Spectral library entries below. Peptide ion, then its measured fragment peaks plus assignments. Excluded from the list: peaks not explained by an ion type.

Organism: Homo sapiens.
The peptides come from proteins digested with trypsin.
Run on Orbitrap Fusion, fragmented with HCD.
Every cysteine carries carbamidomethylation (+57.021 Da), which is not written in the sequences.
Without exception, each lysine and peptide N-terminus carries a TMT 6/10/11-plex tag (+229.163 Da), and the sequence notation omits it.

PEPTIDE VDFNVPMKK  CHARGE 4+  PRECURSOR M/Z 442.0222
481.317 = 1000 "y_4 2+"
705.377 = 541 "b_4"
444.265 = 321 "b_2"
591.334 = 227 "b_3"
432.791 = 169 "y_3 2+"
677.382 = 114 "a_4"
230.170 = 99 "cleaved tag"
120.081 = 94 "immonium F"
367.270 = 88 "y_2 2+"
376.276 = 53 "y_1"
329.238 = 47 "b_1"
321.214 = 46 "y_4 3+"
563.341 = 42 "a_3"
530.851 = 23 "y_5 2+"
301.244 = 22 "a_1"
262.118 = 13 "internal-FN"
586.360 = 10 "internal-PMK"
Probability correct: 0.99

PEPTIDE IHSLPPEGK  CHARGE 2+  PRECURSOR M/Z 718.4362
756.446 = 1000 "y_5"
680.430 = 350 "b_4"
230.170 = 283 "cleaved tag"
567.345 = 262 "b_3"
343.254 = 223 "b_1"
1093.620 = 169 "y_8"
480.313 = 133 "b_2"
659.395 = 119 "y_4"
662.419 = 114 "b_4-H2O"
315.259 = 110 "a_1"
956.562 = 106 "y_7"
869.527 = 101 "y_6"
652.436 = 91 "a_4"
433.297 = 81 "y_2"
376.275 = 70 "y_1"
110.071 = 60 "immonium H"
549.334 = 60 "b_3-H2O"
539.352 = 33 "a_3"
547.316 = 32 "y_8 2+"
709.433 = 31 "parent-H2O 2+"
452.318 = 30 "a_2"
378.726 = 30 "y_5 2+"
225.098 = 28 "internal-HS"
1003.576 = 28 "b_7"
777.484 = 21 "b_5"
338.182 = 21 "internal-HSL"
1075.608 = 18 "y_8-H2O"
562.335 = 15 "y_3"
738.438 = 14 "y_5-H2O"
Probability correct: 0.99

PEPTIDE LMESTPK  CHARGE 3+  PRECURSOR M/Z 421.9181
473.328 = 1000 "y_2"
376.276 = 500 "y_1"
603.338 = 429 "b_3"
672.360 = 413 "b_4-H2O"
237.168 = 401 "y_2 2+"
474.295 = 371 "b_2"
230.170 = 327 "cleaved tag"
343.254 = 303 "b_1"
690.370 = 229 "b_4"
575.343 = 112 "a_3"
102.055 = 96 "immonium E"
315.259 = 76 "a_1"
662.375 = 72 "a_4"
763.423 = 51 "a_5"
446.299 = 47 "a_2"
104.053 = 44 "immonium M"
791.417 = 33 "b_5"
773.409 = 25 "b_5-H2O"
455.318 = 12 "y_2-H2O"
557.350 = 11 "y_3-NH3"
574.382 = 11 "y_3"
Probability correct: 0.98

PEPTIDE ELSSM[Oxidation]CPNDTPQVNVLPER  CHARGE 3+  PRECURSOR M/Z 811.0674
1051.590 = 1000 "y_9"
401.214 = 530 "y_3"
953.427 = 437 "b_6"
727.410 = 312 "y_6"
793.397 = 303 "b_5"
230.170 = 263 "cleaved tag"
514.298 = 258 "y_4"
826.479 = 254 "y_7"
1380.595 = 189 "b_10"
226.119 = 187 "internal-PQ"
646.361 = 178 "b_4"
175.119 = 171 "y_1"
889.424 = 170 "b_6-CH4SO"
775.393 = 159 "b_5-H2O"
327.130 = 159 "internal-PND"
925.432 = 157 "a_6"
559.328 = 152 "b_3"
628.350 = 138 "b_4-H2O"
729.400 = 134 "b_5-CH4SO"
1152.639 = 132 "y_10"
133.043 = 132 "immonium C(cam)"
384.188 = 131 "y_3-NH3"
472.297 = 125 "b_2"
526.298 = 110 "y_9 2+"
954.540 = 102 "y_8"
212.103 = 101 "internal-PN"
1279.547 = 96 "b_9"
1267.657 = 90 "y_11"
613.361 = 86 "y_5"
1478.757 = 81 "y_13"
1215.547 = 79 "b_9-CH4SO"
359.212 = 78 "b_1"
325.187 = 75 "internal-PQV"
1316.602 = 74 "b_10-CH4SO"
439.230 = 73 "internal-PQVN"
428.177 = 73 "internal-PNDT"
538.299 = 72 "internal-PQVNV"
1034.564 = 56 "y_9-NH3"
217.081 = 53 "internal-DT"
1164.532 = 50 "b_8"
1362.581 = 47 "b_10-H2O"
937.509 = 44 "y_8-NH3"
198.123 = 40 "internal-PQ-CO"
372.133 = 37 "internal-CPN"
Probability correct: 0.99

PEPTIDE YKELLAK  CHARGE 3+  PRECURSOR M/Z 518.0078
376.276 = 1000 "y_1"
230.170 = 349 "cleaved tag"
136.076 = 268 "immonium Y"
440.271 = 232 "b_3 2+"
447.312 = 158 "y_2"
553.356 = 150 "b_5 2+"
496.812 = 148 "b_4 2+"
560.398 = 147 "y_3"
673.482 = 85 "y_4"
580.397 = 66 "y_6 2+"
588.873 = 39 "b_6 2+"
393.233 = 36 "b_1"
512.005 = 35 "parent-H2O 3+"
102.055 = 34 "immonium E"
802.524 = 33 "y_5"
365.238 = 30 "a_1"
879.535 = 25 "b_3"
375.748 = 25 "b_2 2+"
Probability correct: 0.99

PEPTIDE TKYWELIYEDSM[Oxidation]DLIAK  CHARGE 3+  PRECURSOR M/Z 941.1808
640.376 = 1000 "b_6 2+"
447.312 = 619 "y_2"
696.919 = 588 "b_7 2+"
583.834 = 493 "b_5 2+"
560.397 = 385 "y_3"
376.276 = 323 "y_1"
900.484 = 271 "b_10 2+"
673.482 = 235 "y_4"
230.170 = 232 "cleaved tag"
788.508 = 226 "y_5"
778.451 = 217 "b_8 2+"
1073.605 = 207 "y_8-CH4SO"
1166.659 = 201 "b_5"
842.972 = 170 "b_9 2+"
1075.529 = 166 "b_13 2+ 13C"
1365.701 = 154 "y_10-CH4SO"
1392.827 = 152 "b_7"
958.576 = 131 "y_7-CH4SO"
919.852 = 120 "parent-CH4SO 3+"
1075.027 = 115 "b_13 2+"
944.504 = 109 "b_11 2+ 13C"
1429.705 = 106 "y_10"
871.542 = 93 "y_6-CH4SO"
1137.599 = 91 "y_8"
1248.636 = 89 "y_9-H2O"
136.075 = 89 "immonium Y"
944.000 = 84 "b_11 2+"
851.540 = 77 "b_3"
1037.624 = 68 "b_4"
1022.568 = 64 "y_7"
426.273 = 60 "b_3 2+"
1017.520 = 48 "b_12 2+"
1008.521 = 45 "b_12-H2O 2+"
1555.897 = 42 "b_8"
1266.640 = 41 "y_9"
935.178 = 41 "parent-H2O 3+"
1131.567 = 41 "b_14 2+"
293.112 = 39 "internal-YE"
102.055 = 38 "immonium E"
Probability correct: 0.99